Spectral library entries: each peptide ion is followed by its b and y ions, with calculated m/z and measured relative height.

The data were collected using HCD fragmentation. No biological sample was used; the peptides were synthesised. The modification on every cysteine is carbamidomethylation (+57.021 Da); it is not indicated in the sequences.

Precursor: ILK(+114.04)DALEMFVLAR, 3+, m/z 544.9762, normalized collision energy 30
175.1190 <0.130> "y1"
227.1754 <0.110> "b2"
229.6579 <0.030> "y4(2+)"
246.1561 <0.160> "y2"
303.1921 <0.040> "y5(2+)"
359.2401 <0.650> "y3"
368.7124 <0.040> "y6(2+)"
449.2556 <0.030> "b7(2+)"
458.3085 <0.830> "y4"
469.3133 <0.040> "b3"
584.3402 <0.020> "b4"
605.3770 <1.000> "y5"
655.3774 <0.200> "b5"
703.8766 <0.100> "y11(2+)"
736.4174 <0.630> "y6"
760.4187 <0.040> "y12(2+)"
768.4614 <0.170> "b6"
865.4600 <0.320> "y7"
897.5040 <0.400> "b7"
978.5441 <0.040> "y8"
1028.5444 <0.180> "b8"
1049.5812 <0.030> "y9"
1164.6082 <0.050> "y10"
1175.6129 <0.060> "b9"

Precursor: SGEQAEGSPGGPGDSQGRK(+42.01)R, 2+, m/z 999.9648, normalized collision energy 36
145.0608 <0.030> "b2"
175.1190 <0.300> "y1"
274.1034 <0.220> "b3"
345.2245 <0.150> "y2"
402.1619 <0.250> "b4"
473.1991 <0.220> "b5"
550.2838 <0.040> "y10(2+)"
602.2416 <0.050> "b6"
627.3209 <0.510> "y12(2+)"
670.8369 <0.040> "y13(2+)"
699.3477 <0.840> "y14(2+)"
773.4377 <1.000> "y6"
799.3875 <0.120> "y16(2+)"
863.4168 <0.250> "y17(2+)"
1226.4919 <0.070> "b14"
1253.6345 <0.050> "y12"

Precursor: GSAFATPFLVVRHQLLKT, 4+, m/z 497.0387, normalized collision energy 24
120.0655 <0.020> "y1"
145.0608 <0.180> "b2"
216.0979 <0.070> "b3"
248.1605 <0.030> "y2"
363.1663 <0.040> "b4"
365.2328 <0.030> "y9(3+)"
402.9276 <0.050> "y10(3+)"
434.2034 <0.020> "b5"
448.2773 <0.020> "y7(2+)"
451.9503 <0.020> "y11(3+)"
484.3013 <1.000> "y12(3+)"
497.8115 <0.160> "y8(2+)"
517.9838 <0.430> "y13(3+)"
535.2511 <0.020> "b6"
541.6629 <0.220> "y14(3+)"
547.3456 <0.310> "y9(2+)"
590.6857 <0.210> "y15(3+)"
603.8877 <0.310> "y10(2+)"
614.3647 <0.060> "y16(3+)"
632.3038 <0.010> "b7"
677.4219 <0.120> "y11(2+)"
725.9483 <0.950> "y12(2+)"
776.4721 <0.290> "y13(2+)"
779.3723 <0.020> "b8"
811.9907 <0.410> "y14(2+)"
885.5249 <0.010> "y15(2+)"

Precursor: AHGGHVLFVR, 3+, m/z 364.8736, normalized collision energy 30
175.1190 <0.350> "y1"
209.1033 <0.260> "b2"
230.6062 <0.170> "b5(2+)"
274.1874 <0.120> "y2"
280.1404 <0.050> "b6(2+)"
323.1462 <0.060> "b4"
336.6824 <0.020> "b7(2+)"
385.7372 <0.100> "y6(2+)"
414.2480 <0.020> "y7(2+)"
421.2558 <0.760> "y3"
442.7587 <0.130> "y8(2+)"
460.2051 <0.490> "b5"
511.2881 <0.040> "y9(2+)"
534.3398 <1.000> "y4"
559.2736 <0.060> "b6"
633.4083 <0.290> "y5"
770.4672 <0.010> "y6"
884.5101 <0.030> "y8"

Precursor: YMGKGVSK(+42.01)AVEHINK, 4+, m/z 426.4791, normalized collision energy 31
147.1128 <0.460> "y1"
256.1530 <0.160> "y4(2+)"
261.1557 <0.780> "y2"
295.1111 <0.060> "b2"
356.5330 <0.040> "y9(3+)"
370.2085 <0.180> "y6(2+)"
374.2398 <0.440> "y3"
405.7271 <0.140> "y7(2+)"
451.2613 <0.160> "y12(3+)"
470.2684 <0.340> "y13(3+)"
490.7798 <0.150> "y8(2+)"
511.2987 <0.710> "y4"
513.9485 <0.280> "y14(3+)"
534.2958 <0.470> "y9(2+)"
583.8300 <0.200> "y10(2+)"
612.3408 <0.720> "y11(2+)"
640.3413 <0.750> "y5"
665.3347 <0.040> "b12(2+)"
704.8990 <0.310> "y13(2+)"
739.4097 <0.720> "y6"
810.4468 <1.000> "y7"
980.5524 <0.130> "y8"
1067.5844 <0.330> "y9"

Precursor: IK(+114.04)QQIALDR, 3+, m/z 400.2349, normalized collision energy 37
175.1190 <0.660> "y1"
202.1186 <0.010> "y3(2+)"
242.6475 <0.060> "b3(2+)"
290.1459 <0.160> "y2"
356.2292 <0.140> "b2"
403.2299 <0.430> "y3"
474.2671 <1.000> "y4"
484.2878 <0.200> "b3"
587.3511 <0.110> "y5"
612.3464 <0.090> "b4"
715.4097 <0.030> "y6"
843.4683 <0.010> "y7"

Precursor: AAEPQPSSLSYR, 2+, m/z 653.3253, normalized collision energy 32
143.0815 <0.150> "b2"
175.1190 <0.020> "y1"
272.1241 <0.040> "b3"
338.1823 <0.020> "y2"
405.2112 <0.070> "y7(2+)"
425.2143 <0.050> "y3"
497.2354 <0.020> "b5"
517.7669 <0.150> "y9(2+)"
538.2984 <0.020> "y4"
625.3304 <0.040> "y5"
712.3624 <0.040> "y6"
809.4152 <1.000> "y7"
937.4738 <0.040> "y8"
1034.5265 <0.270> "y9"